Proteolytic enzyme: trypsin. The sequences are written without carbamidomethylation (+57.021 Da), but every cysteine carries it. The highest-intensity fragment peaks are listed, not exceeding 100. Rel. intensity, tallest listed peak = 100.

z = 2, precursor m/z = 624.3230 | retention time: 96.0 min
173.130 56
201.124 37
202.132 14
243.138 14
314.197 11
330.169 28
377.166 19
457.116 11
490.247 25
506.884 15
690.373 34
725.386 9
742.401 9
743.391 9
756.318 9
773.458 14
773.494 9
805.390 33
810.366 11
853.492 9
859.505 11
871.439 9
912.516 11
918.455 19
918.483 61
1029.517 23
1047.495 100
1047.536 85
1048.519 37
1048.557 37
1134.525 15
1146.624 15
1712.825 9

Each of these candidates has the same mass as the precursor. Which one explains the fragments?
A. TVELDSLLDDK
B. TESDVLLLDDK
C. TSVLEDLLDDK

Best fit: A
b and y ions matched to peaks: 8 for A, 2 for B and 2 for C.

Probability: 0.99
Interpreted peaks:
173.130  a2+
201.124  b2+
330.169  b3+
377.166  y3+
490.247  y4+
690.373  y6+
805.390  y7+
918.483  y8+
1029.517  y9-H2O+
1047.536  y9+